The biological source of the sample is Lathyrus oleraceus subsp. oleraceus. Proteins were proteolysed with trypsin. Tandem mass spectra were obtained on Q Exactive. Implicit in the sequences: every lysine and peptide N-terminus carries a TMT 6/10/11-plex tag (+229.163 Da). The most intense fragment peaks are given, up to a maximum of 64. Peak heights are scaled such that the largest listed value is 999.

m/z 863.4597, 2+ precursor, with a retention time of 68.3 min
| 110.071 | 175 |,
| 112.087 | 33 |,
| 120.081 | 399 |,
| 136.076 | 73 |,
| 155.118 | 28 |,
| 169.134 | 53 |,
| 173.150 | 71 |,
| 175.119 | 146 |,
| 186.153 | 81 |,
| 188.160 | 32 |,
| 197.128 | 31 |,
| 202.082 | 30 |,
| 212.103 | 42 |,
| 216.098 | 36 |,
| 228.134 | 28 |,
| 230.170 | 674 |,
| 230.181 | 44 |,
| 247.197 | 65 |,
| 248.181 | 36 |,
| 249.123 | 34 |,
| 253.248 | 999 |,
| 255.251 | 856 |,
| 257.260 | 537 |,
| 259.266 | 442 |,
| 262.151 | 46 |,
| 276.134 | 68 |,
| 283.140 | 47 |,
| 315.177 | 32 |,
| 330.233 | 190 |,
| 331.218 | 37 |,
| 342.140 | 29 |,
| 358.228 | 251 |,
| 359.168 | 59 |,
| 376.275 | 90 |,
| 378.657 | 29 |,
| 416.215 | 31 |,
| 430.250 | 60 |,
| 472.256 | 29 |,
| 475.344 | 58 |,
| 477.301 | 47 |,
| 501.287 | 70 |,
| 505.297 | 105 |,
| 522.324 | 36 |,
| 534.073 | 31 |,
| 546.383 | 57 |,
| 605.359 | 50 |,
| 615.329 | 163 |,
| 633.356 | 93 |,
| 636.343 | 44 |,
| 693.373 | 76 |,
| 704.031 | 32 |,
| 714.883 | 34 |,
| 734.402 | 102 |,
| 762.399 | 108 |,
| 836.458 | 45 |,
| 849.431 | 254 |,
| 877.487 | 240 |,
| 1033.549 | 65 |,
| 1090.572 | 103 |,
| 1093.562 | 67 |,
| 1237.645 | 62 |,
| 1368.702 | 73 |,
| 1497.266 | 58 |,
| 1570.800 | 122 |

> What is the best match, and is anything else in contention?
QFQTDLAGFLNSR
Reliability: 0.99

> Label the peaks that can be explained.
[(175.119, "y1"), (262.151, "y2"), (636.343, "y5"), (693.373, "y6"), (877.487, "y8"), (1093.562, "y10"), (1368.702, "y12"), (358.228, "b1"), (505.297, "b2"), (633.356, "b3"), (734.402, "b4"), (849.431, "b5"), (1033.549, "b7"), (1090.572, "b8"), (1237.645, "b9"), (359.168, "y3-NH3"), (472.256, "y4-NH3"), (330.233, "a1"), (477.301, "a2"), (605.359, "a3"), (276.134, "AGF internal"), (112.087, "imm R-NH3"), (120.081, "imm F"), (230.170, "cleaved tag")]

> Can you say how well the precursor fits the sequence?
Error 0.0 ppm vs. calculated m/z 863.4597.

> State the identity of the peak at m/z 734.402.
Ion: b4. m/z: 734.402. Corresponds to the first 4 residues (QFQT), charge 1+.